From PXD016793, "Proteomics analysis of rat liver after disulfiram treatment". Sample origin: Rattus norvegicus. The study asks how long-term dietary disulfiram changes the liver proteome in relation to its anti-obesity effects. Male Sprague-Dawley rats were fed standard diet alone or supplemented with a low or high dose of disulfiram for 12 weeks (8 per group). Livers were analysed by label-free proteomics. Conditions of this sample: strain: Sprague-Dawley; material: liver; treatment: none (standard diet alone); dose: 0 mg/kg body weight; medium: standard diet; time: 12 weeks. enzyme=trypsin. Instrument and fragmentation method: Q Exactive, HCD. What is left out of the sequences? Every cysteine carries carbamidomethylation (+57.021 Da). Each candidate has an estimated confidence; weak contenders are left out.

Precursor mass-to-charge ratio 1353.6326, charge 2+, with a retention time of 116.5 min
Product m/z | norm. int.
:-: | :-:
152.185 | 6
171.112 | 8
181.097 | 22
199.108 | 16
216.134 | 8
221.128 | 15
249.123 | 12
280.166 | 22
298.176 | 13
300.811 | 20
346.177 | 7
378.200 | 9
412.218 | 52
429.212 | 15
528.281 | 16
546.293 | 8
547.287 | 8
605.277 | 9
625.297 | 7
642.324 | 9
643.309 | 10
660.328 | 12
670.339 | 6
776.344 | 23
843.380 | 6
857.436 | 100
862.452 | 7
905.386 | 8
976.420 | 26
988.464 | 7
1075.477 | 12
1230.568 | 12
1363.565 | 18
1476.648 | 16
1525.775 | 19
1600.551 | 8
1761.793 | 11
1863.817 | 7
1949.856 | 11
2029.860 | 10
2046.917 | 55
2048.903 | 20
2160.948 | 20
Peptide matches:
- TFPTVNPSTGEVICQVAEGNKEDVD | 99%
Theoretical neutral mass: 2705.2490 Da; Mass error: +0.6 ppm; Bond coverage: 13 of 24; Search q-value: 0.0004; From protein: Aldehyde dehydrogenase, mitochondrial (Aldh2, P11884); Position in protein: 55-79; Species: Rattus norvegicus; Measured neutral mass: 2705.251 Da; Peptide ends: one end was not made by the enzyme
Ions assigned:
m/z 605.277: y5
m/z 776.344: y7
m/z 905.386: y8
m/z 976.420: y9
m/z 1075.477: y10
m/z 1363.565: y12
m/z 1476.648: y13
m/z 1761.793: y16
m/z 1949.856: y18
m/z 2046.917: y19
m/z 2160.948: y20
m/z 249.123: b2
m/z 346.177: b3
m/z 546.293: b5
m/z 660.328: b6
m/z 429.212: b4-H2O
m/z 528.281: b5-H2O
m/z 642.324: b6-H2O
m/z 643.309: b6-NH3
m/z 221.128: a2
m/z 171.112: internal-VA
m/z 181.097: internal-PT-H2O
m/z 199.108: internal-PT
m/z 280.166: internal-PTV-H2O
m/z 298.176: internal-PTV
m/z 412.218: internal-PTVN